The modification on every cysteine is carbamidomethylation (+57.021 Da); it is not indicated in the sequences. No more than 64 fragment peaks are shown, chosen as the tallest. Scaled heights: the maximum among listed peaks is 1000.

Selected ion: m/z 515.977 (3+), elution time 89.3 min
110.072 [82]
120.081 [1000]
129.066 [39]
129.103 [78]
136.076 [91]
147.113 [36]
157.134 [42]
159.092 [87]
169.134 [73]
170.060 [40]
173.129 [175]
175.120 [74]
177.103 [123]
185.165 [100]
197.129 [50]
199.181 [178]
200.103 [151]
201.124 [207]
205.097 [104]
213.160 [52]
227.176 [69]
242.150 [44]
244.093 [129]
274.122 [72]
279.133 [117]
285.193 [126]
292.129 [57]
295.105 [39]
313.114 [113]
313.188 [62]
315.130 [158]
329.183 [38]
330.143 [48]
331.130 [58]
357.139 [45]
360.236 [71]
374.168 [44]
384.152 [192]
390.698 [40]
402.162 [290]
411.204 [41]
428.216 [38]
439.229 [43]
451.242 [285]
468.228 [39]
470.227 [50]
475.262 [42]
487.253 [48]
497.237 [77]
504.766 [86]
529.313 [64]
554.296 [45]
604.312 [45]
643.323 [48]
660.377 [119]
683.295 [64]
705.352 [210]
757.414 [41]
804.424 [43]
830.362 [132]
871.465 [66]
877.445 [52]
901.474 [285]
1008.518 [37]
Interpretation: LILVVHNLDGPSIR
Confidence in the match: very likely
Mods: none
Chemical formula: C70H120N20O19
Theoretical neutral mass: 1544.9039 Da
Backbone bonds with an ion: 6 of 13
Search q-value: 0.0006
Source protein: Origin recognition complex subunit 2 (ORC2, P32833)
Position in protein: 420-433
Taxon: Saccharomyces cerevisiae
Neutral mass: 1544.909 Da
Order not fixed by the main ion series: L3-V4, N7-D9, G10-I13
Assignments: 110.072 imm H; 175.120 y1; 199.181 a2; 227.176 b2; 504.766 y9^2; 529.313 y5; 554.296 y10^2; 660.377 y12^2; 871.465 y8; 1008.518 y9

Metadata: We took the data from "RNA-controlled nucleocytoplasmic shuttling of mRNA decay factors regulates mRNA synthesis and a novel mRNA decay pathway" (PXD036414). Material from Saccharomyces cerevisiae was analysed. Digest: trypsin. The mass spectrometer used was Q Exactive, with HCD as the fragmentation method.